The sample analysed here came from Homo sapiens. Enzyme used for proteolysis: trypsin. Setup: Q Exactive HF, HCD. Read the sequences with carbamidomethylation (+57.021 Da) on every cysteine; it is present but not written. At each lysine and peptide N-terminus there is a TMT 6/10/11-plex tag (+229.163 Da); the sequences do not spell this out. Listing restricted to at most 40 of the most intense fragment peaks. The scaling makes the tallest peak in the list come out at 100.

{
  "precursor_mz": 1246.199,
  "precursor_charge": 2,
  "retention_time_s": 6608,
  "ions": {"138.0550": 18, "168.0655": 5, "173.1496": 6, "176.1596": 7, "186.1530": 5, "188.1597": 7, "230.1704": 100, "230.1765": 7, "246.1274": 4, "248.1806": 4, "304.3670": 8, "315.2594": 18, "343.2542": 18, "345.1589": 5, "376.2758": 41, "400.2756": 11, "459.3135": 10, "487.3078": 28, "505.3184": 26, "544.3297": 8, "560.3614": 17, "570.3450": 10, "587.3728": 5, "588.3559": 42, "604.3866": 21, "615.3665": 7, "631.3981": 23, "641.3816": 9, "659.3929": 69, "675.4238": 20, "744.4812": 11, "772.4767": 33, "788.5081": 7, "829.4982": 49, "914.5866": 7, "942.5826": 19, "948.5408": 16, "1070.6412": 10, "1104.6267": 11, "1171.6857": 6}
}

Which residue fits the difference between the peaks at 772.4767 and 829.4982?
The step is 57.0215; glycine (G) has residue mass 57.0215 and matches it.

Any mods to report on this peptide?
No, none.

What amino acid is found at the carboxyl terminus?
Residue: lysine (K).

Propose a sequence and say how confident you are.
1. LGSTAIGIQTSEGVCLAVEK: firm

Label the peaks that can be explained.
| m/z | ion |
|---|---|
| 230.1704 | cleaved tag |
| 315.2594 | a1 |
| 343.2542 | b1 |
| 345.1589 | int CLA |
| 376.2758 | y1 |
| 400.2756 | b2 |
| 459.3135 | a3 |
| 487.3078 | b3 |
| 505.3184 | y2 |
| 560.3614 | a4 |
| 570.3450 | b4-H2O |
| 588.3559 | b4 |
| 604.3866 | y3 |
| 631.3981 | a5 |
| 641.3816 | b5-H2O |
| 659.3929 | b5 |
| 675.4238 | y4 |
| 744.4812 | a6 |
| 772.4767 | b6 |
| 788.5081 | y5 |
| 829.4982 | b7 |
| 914.5866 | a8 |
| 942.5826 | b8 |
| 948.5408 | y6 |
| 1070.6412 | b9 |
| 1104.6267 | y8 |
| 1171.6857 | b10 |

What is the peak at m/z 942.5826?
m/z 942.5826 corresponds to b8, i.e. the first 8 residues (LGSTAIGI), charge 1+.